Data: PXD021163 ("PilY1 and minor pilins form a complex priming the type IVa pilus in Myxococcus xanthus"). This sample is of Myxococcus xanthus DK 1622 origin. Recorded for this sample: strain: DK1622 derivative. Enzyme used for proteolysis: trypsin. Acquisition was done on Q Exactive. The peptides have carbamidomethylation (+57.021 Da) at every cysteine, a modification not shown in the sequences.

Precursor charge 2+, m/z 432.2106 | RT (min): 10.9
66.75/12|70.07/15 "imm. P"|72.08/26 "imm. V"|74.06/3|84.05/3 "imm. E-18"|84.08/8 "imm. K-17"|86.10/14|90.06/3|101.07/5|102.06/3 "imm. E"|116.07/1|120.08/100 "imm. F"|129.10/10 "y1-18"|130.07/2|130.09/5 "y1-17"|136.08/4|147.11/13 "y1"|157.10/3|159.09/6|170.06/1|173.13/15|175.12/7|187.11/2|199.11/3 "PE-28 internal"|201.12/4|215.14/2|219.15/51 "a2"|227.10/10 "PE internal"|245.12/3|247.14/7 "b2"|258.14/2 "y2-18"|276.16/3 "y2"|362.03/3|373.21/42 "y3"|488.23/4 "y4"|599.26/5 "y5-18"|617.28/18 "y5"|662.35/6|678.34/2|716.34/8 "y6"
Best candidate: FVEDPEK, confident
Modifications: none
Theoretical neutral mass: 862.4072 Da
Precursor error: -0.7 ppm
Matched intensity: 77%
Cleavages seen: 6 of 6
Protein's organism: Myxococcus xanthus
Observed mass: 862.407 Da
Stretches of unproven order: none